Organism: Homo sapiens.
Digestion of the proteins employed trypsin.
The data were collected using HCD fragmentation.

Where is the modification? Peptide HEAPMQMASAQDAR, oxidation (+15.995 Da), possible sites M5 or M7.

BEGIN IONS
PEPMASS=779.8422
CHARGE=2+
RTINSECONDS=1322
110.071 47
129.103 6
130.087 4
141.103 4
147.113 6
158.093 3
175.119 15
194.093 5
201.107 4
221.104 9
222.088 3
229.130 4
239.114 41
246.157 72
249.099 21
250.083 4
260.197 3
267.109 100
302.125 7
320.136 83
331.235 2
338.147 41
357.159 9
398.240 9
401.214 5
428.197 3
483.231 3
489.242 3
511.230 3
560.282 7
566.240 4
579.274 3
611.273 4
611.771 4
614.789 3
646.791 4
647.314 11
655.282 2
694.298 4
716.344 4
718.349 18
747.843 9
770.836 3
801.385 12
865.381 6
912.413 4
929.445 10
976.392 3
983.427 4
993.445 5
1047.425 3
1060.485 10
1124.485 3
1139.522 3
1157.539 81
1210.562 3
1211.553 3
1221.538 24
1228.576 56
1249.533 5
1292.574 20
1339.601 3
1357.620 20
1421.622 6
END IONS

The residue carrying it is M7: HEAPMQM[Oxidation]ASAQDAR. The modification must be on M7, not on M5, to fit b5+ at 566.240, y8+ at 865.381 and y9+ at 993.445.

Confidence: confident, 99%
Peaks accounted for: 175.119 = y1+, 246.157 = y2+, 489.242 = y4+, 560.282 = y5+, 647.314 = y6+, 718.349 = y7+, 865.381 = y8+, 993.445 = y9+, 1124.485 = y10+, 1221.538 = y11+, 611.273 = y11++, 1292.574 = y12+, 646.791 = y12++, 1421.622 = y13+, 267.109 = b2+, 338.147 = b3+, 566.240 = b5+, 694.298 = b6+, 158.093 = y1-NH3+, 229.130 = y2-NH3+, 801.385 = y8-CH4SO+, 929.445 = y9-CH4SO+, 1060.485 = y10-CH4SO+, 1157.539 = y11-CH4SO+, 579.274 = y11-CH4SO++, 1228.576 = y12-CH4SO+, 614.789 = y12-CH4SO++, 1357.620 = y13-CH4SO+, 249.099 = b2-H2O+, 320.136 = b3-H2O+, 1249.533 = b12-CH4SO+, 239.114 = a2+, 747.843 = p-CH4SO++, 770.836 = p-H2O++, 357.159 = internal PMQ, 428.197 = internal APMQ, 110.071 = imm H, 611.771 = y11++ M+1